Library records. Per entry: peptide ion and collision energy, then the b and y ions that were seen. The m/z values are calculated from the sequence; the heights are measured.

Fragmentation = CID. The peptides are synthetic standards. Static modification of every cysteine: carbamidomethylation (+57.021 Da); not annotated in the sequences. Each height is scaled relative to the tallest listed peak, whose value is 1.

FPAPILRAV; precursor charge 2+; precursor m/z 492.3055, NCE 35
- 189.123 0.004 (y2)
- 245.128 0.316 (b2)
- 286.200 0.014 (y5²⁺)
- 316.166 0.326 (b3)
- 334.726 0.359 (y6²⁺)
- 345.224 0.048 (y3)
- 370.245 0.235 (y7²⁺)
- 398.247 0.030 (b7²⁺)
- 413.218 0.011 (b4)
- 418.771 0.435 (y8²⁺)
- 433.766 0.050 (b8²⁺)
- 458.309 0.093 (y4)
- 526.302 0.014 (b5)
- 571.393 0.092 (y5)
- 639.386 0.021 (b6)
- 668.445 1.000 (y6)
- 739.482 0.434 (y7)
- 795.488 0.006 (b7)
- 836.535 0.034 (y8)
- 866.525 0.006 (b8)

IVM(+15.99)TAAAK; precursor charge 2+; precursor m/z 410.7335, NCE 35
- 147.113 0.037 (y1)
- 213.160 0.245 (b2)
- 218.150 0.020 (y2)
- 231.140 0.005 (y5²⁺)
- 289.187 0.071 (y3)
- 304.657 0.026 (y6²⁺)
- 354.191 0.155 (y7²⁺)
- 360.195 0.108 (b3)
- 360.224 0.108 (y4)
- 461.243 0.164 (b4)
- 461.272 0.164 (y5)
- 532.280 0.013 (b5)
- 603.317 0.021 (b6)
- 608.307 1.000 (y6)
- 674.354 0.042 (b7)
- 707.376 0.119 (y7)

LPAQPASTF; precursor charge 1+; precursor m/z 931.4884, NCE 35
- 267.134 0.002 (y2)
- 282.181 0.007 (b3)
- 354.166 0.021 (y3)
- 410.240 0.296 (b4)
- 507.293 0.022 (b5)
- 522.256 1.000 (y5)
- 578.330 0.189 (b6)
- 650.314 0.108 (y6)
- 665.362 0.143 (b7)
- 721.352 0.030 (y7)
- 766.409 0.173 (b8)
- 818.404 0.178 (y8)

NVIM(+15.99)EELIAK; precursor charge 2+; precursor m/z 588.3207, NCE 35
- 214.119 0.144 (b2)
- 218.150 0.057 (y2)
- 287.184 0.001 (y5²⁺)
- 327.203 0.126 (b3)
- 331.234 0.055 (y3)
- 425.223 0.002 (y7²⁺)
- 444.318 0.056 (y4)
- 474.238 0.043 (b4)
- 481.765 0.481 (y8²⁺)
- 531.299 0.064 (y9²⁺)
- 573.361 0.040 (y5)
- 603.281 0.016 (b5)
- 702.403 0.092 (y6)
- 732.323 0.035 (b6)
- 845.407 0.061 (b7)
- 849.439 0.401 (y7)
- 958.491 0.105 (b8)
- 962.523 1.000 (y8)
- 1029.529 0.061 (b9)
- 1061.591 0.002 (y9)

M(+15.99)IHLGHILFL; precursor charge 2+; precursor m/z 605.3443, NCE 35
- 261.127 0.084 (b2)
- 279.170 0.365 (y2)
- 353.179 0.043 (b6²⁺)
- 392.254 0.057 (y3)
- 398.186 0.033 (b3)
- 406.755 0.008 (y7²⁺)
- 409.721 0.345 (b7²⁺)
- 466.263 0.722 (b8²⁺)
- 475.285 0.108 (y8²⁺)
- 505.338 0.030 (y4)
- 511.270 0.034 (b4)
- 531.827 0.057 (y9²⁺)
- 539.797 1.000 (b9²⁺)
- 568.291 0.016 (b5)
- 642.397 0.013 (y5)
- 699.419 0.045 (y6)
- 705.350 0.139 (b6)
- 812.503 0.040 (y7)
- 818.434 0.222 (b7)
- 931.518 0.474 (b8)
- 949.562 0.058 (y8)
- 1062.646 0.005 (y9)
- 1078.587 0.016 (b9)

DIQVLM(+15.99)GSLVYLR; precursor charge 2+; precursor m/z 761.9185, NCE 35
- 229.118 0.023 (b2)
- 288.203 0.151 (y2)
- 357.177 0.172 (b3)
- 451.266 1.000 (y3)
- 456.245 0.259 (b4)
- 477.758 0.003 (y8²⁺)
- 534.299 0.011 (y9²⁺)
- 550.335 0.498 (y4)
- 569.329 0.189 (b5)
- 647.863 0.539 (y11²⁺)
- 663.419 0.128 (y5)
- 704.405 0.051 (y12²⁺)
- 716.365 0.334 (b6)
- 750.451 0.115 (y6)
- 773.386 0.052 (b7)
- 807.472 0.435 (y7)
- 860.418 0.120 (b8)
- 954.508 0.519 (y8)
- 973.502 0.182 (b9)
- 1067.592 0.526 (y9)
- 1072.571 0.840 (b10)
- 1166.660 0.235 (y10)
- 1235.634 0.253 (b11)
- 1294.719 0.026 (y11)
- 1348.718 0.145 (b12)

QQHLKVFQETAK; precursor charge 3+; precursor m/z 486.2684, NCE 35
- 147.113 0.102 (y1)
- 197.595 0.012 (b3²⁺)
- 218.150 0.049 (y2)
- 254.137 0.027 (b4²⁺)
- 257.124 0.061 (b2)
- 288.653 0.014 (y5²⁺)
- 318.185 0.035 (b5²⁺)
- 319.198 0.293 (y3)
- 362.187 0.166 (y6²⁺)
- 367.719 0.045 (b6²⁺)
- 394.183 0.036 (b3)
- 411.721 0.417 (y7²⁺)
- 441.253 0.094 (b7²⁺)
- 448.240 0.186 (y4)
- 475.769 0.719 (y8²⁺)
- 505.283 0.029 (b8²⁺)
- 507.267 0.050 (b4)
- 532.311 0.989 (y9²⁺)
- 569.804 0.091 (b9²⁺)
- 576.299 0.552 (y5)
- 600.840 0.859 (y10²⁺)
- 620.328 0.044 (b10²⁺)
- 635.362 0.047 (b5)
- 655.846 0.532 (b11²⁺)
- 664.870 0.062 (y11²⁺)
- 723.367 1.000 (y6)
- 734.431 0.034 (b6)
- 822.436 0.773 (y7)
- 881.499 0.002 (b7)
- 950.531 0.035 (y8)
- 1009.558 0.002 (b8)
- 1063.615 0.006 (y9)
- 1138.600 0.002 (b9)

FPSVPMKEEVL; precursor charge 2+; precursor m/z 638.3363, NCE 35
- 231.170 0.031 (y2)
- 245.128 0.132 (b2)
- 309.179 0.003 (y5²⁺)
- 332.160 0.053 (b3)
- 360.213 0.003 (y3)
- 374.699 0.002 (y6²⁺)
- 394.212 0.016 (b7²⁺)
- 423.225 0.141 (y7²⁺)
- 431.229 0.302 (b4)
- 458.733 0.025 (b8²⁺)
- 472.760 0.015 (y8²⁺)
- 489.255 0.034 (y4)
- 516.276 0.087 (y9²⁺)
- 523.255 0.136 (b9²⁺)
- 528.282 0.039 (b5)
- 564.802 0.288 (y10²⁺)
- 572.789 0.634 (b10²⁺)
- 617.350 0.085 (y5)
- 659.322 0.068 (b6)
- 748.391 0.018 (y6)
- 787.417 0.040 (b7)
- 845.444 1.000 (y7)
- 916.460 0.034 (b8)
- 944.512 0.053 (y8)
- 1031.544 0.390 (y9)
- 1045.502 0.128 (b9)
- 1128.597 0.013 (y10)
- 1144.571 0.079 (b10)

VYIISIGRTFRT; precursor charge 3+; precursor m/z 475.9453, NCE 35
- 212.121 0.001 (y3²⁺)
- 262.645 0.004 (y4²⁺)
- 263.139 0.183 (b2)
- 276.167 0.002 (y2)
- 340.696 0.004 (y5²⁺)
- 369.206 0.046 (y6²⁺)
- 376.223 0.067 (b3)
- 425.748 0.101 (y7²⁺)
- 451.777 0.006 (b8²⁺)
- 469.264 0.083 (y8²⁺)
- 489.307 0.020 (b4)
- 502.300 0.002 (b9²⁺)
- 524.283 0.003 (y4)
- 525.806 0.228 (y9²⁺)
- 575.835 0.005 (b10²⁺)
- 576.339 0.023 (b5)
- 582.348 1.000 (y10²⁺)
- 653.885 0.013 (b11²⁺)
- 663.880 0.227 (y11²⁺)
- 680.384 0.001 (y5)
- 689.423 0.007 (b6)
- 737.405 0.001 (y6)
- 746.445 0.001 (b7)
- 850.489 0.001 (y7)

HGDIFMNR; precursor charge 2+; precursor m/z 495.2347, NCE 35
- 175.119 0.045 (y1)
- 195.088 0.228 (b2)
- 212.103 0.004 (b4²⁺)
- 284.139 0.005 (y4²⁺)
- 289.162 0.034 (y2)
- 310.115 0.246 (b3)
- 340.681 0.002 (y5²⁺)
- 351.157 0.001 (b6²⁺)
- 398.195 0.003 (y6²⁺)
- 420.202 0.112 (y3)
- 423.199 0.221 (b4)
- 426.705 0.003 (y7²⁺)
- 567.271 0.422 (y4)
- 570.267 0.105 (b5)
- 680.355 0.476 (y5)
- 701.308 0.107 (b6)
- 795.382 0.518 (y6)
- 815.350 0.059 (b7)
- 852.403 1.000 (y7)